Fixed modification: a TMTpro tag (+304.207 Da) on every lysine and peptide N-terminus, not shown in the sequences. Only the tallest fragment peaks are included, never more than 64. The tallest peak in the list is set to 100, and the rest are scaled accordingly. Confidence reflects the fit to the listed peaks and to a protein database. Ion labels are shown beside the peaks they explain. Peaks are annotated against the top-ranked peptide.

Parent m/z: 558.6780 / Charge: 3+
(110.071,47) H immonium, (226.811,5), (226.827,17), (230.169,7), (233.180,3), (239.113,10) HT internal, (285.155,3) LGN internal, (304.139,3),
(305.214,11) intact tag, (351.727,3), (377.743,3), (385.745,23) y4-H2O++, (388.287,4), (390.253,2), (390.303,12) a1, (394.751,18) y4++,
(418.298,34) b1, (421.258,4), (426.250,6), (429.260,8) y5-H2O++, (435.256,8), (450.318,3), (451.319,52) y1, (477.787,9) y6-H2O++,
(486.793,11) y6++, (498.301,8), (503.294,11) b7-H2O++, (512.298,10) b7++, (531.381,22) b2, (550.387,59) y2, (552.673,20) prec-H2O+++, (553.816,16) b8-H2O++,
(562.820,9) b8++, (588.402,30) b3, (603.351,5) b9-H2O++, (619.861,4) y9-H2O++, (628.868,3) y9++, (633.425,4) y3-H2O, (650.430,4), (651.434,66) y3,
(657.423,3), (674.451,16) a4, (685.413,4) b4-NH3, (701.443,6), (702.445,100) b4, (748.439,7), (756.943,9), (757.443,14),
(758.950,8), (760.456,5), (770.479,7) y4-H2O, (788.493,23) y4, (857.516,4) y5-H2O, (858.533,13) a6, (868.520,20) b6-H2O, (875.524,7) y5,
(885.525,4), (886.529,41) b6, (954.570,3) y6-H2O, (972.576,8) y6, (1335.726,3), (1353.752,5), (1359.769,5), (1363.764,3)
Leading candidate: ILGNPSHTVK
Match probability: 99%
Formula: C63[13C]14H130N16[15N]4O20; Theoretical neutral mass: 1673.0121 Da; Share of listed intensity explained: 83%; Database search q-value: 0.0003; Protein match: CTP synthase (pyrG, Q6MPP0); Location: 282-291; Species: Bdellovibrio bacteriovorus; Neutral mass: 1673.012 Da

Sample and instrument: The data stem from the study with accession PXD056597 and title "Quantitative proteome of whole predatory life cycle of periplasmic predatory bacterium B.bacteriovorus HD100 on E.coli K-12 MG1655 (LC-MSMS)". Species of origin: Bdellovibrio bacteriovorus HD100. Sample conditions: strain: HD100 and K-12 MG1655; material: cell pellet; genotype: wild type; medium: Ca/HEPES buffer. Peptides were generated by digestion with trypsin. These spectra were measured on Orbitrap Fusion Lumos.